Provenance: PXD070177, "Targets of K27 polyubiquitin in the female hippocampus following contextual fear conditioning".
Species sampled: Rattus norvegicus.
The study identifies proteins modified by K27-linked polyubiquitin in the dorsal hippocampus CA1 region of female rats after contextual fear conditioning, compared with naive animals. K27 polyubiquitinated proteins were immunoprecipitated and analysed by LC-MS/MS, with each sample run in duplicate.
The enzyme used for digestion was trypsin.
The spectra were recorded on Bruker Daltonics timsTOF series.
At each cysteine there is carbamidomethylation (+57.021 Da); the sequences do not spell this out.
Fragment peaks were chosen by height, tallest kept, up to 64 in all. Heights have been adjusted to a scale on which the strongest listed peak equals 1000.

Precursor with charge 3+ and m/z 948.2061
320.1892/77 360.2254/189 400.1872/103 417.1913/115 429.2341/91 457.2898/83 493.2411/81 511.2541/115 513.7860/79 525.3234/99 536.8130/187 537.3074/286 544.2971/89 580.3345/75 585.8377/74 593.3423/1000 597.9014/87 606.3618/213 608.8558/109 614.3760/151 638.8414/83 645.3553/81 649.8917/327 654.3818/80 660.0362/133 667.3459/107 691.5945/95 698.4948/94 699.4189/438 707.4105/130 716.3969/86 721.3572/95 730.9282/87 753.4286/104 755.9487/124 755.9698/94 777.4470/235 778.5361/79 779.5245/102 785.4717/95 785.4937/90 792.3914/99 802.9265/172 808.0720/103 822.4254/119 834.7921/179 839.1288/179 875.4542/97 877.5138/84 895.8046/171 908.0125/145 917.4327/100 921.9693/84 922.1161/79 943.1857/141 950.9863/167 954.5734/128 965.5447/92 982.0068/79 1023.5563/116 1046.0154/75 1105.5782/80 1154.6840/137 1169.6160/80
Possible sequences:
  AGLVM[Oxidation]SAITVIILVLYFTVDTFVVNK | 60%
Measured neutral mass: 2841.596 Da
Fragment ions: 360.2254 = y3, 606.3618 = y5, 707.4105 = y6, 822.4254 = y7, 1169.6160 = y10